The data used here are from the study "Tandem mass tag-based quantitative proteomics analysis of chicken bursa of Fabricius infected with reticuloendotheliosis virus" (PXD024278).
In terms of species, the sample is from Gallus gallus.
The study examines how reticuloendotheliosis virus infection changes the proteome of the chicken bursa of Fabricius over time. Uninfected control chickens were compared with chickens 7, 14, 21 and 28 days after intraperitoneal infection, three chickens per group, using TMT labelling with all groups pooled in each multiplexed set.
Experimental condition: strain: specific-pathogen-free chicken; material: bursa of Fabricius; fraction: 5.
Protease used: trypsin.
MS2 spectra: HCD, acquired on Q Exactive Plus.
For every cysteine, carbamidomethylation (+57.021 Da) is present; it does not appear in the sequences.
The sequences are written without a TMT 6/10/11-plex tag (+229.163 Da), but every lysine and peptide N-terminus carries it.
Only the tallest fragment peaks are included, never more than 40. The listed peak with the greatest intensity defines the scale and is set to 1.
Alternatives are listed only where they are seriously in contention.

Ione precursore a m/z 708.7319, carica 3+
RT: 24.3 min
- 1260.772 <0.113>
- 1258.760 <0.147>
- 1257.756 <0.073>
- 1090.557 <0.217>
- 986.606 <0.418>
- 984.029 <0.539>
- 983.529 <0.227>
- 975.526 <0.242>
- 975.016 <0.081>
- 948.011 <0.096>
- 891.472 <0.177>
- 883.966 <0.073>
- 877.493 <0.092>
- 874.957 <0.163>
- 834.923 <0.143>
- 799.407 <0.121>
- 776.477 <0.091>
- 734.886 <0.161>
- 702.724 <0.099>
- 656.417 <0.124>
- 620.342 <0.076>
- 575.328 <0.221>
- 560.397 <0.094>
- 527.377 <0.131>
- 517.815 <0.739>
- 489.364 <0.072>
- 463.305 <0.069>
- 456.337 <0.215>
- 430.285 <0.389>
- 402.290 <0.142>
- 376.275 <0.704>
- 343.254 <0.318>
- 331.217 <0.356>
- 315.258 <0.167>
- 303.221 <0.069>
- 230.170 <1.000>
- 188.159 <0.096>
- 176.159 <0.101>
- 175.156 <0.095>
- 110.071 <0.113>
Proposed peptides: {"LLAEGFDDGKEDK": 0.99}
Mods: only the fixed ones
Molecular formula: C86[13C]12H157N18[15N]3O30
Error: +0.9 ppm
Cleavages seen: 8 of 12
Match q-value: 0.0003
Protein match: Adaptor related protein complex 4 subunit epsilon 1 (AP4E1, A0A8V0ZP15)
Residues the ladder does not order: G5-D7, G9-K10, E11-D12
Matched peaks:
whole tag	230.170
a1	315.258
b1	343.254
y1	376.275
b2	456.337
y5(2+)	517.815
b3	527.377
y6(2+)	575.328
y3	620.342
b4	656.417
prec-H2O(3+)	702.724
y9(2+)	734.886
y10(2+)	799.407
y11(2+)	834.923
b12(2+)	874.957
y12(2+)	891.472
b7	975.526
b8	1090.557